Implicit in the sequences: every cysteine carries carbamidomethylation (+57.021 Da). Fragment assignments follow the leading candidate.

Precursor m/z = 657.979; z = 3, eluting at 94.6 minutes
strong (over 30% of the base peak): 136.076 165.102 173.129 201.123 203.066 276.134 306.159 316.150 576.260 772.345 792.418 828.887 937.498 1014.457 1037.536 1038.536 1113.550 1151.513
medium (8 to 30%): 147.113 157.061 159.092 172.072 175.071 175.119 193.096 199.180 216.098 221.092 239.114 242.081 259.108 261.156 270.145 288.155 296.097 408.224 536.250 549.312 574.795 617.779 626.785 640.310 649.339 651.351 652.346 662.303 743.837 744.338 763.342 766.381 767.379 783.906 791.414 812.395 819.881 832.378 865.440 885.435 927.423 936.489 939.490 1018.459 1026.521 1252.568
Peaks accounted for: 136.076 (immonium Y), 175.071 (a2), 175.119 (y1), 193.096 (int(GY-CO)), 203.066 (b2), 221.092 (int(GY)), 239.114 (int(TH)), 288.155 (a3), 306.159 (y2), 316.150 (b3), 536.250 (y4), 576.260 (y9 2+), 617.779 (y10-H2O 2+), 626.785 (y10 2+), 649.339 (y5), 662.303 (b12 2+), 743.837 (y12 2+), 744.338 (y12 2+ isotope), 763.342 (y13-H2O 2+), 772.345 (y13 2+), 812.395 (y6), 819.881 (y14-H2O 2+), 828.887 (y14 2+), 885.435 (y15 2+), 927.423 (y7), 1014.457 (y8), 1151.513 (y9), 1252.568 (y10)
Candidates, best first:
1. SDILGYATHSDYITEMR - 0.99
Formula: C85H130N22O30S; Intensity explained: 48%; Backbone bonds with an ion: 13 of 16; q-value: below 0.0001; Protein match: Peptidase M3A/M3B catalytic domain-containing protein (NEMVEDRAFT_v1g178888, A7RJZ8); Position in protein: 253-269; Protein's organism: Nematostella vectensis; Observed mass: 1970.915 Da

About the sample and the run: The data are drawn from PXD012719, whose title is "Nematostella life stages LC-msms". Organism: Nematostella vectensis. Digestion: trypsin. Run on Q Exactive, fragmented with HCD.